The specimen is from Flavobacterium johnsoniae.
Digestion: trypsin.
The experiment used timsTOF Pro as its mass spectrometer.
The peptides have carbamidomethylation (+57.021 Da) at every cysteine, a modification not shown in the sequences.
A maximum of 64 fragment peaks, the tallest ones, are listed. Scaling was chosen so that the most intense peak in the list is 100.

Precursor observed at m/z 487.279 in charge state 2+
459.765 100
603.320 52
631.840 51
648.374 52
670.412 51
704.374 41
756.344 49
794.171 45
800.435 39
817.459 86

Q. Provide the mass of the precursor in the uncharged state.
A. Computed: 972.543 Da. Method: (m/z − 1.00728) × 2.

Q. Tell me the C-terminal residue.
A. Arginine, symbol R.

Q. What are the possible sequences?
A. RITWLER
P(correct): 90%
Other possibilities: nothing close

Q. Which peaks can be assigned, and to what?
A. 603.320 = y4, 704.374 = y5, 817.459 = y6, 670.412 = b5, 800.435 = y6-NH3

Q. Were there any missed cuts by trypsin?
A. After R1; 1 in total.

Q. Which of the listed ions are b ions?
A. b5.

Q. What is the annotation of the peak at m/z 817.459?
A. The signal at m/z 817.459 corresponds to y6, namely the last 6 residues (ITWLER), charge 1+.

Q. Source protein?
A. TonB-dependent receptor (BKM63_07250, A0A1J7BVF0), residues 543 to 549; number of other genes with the same peptide: 1.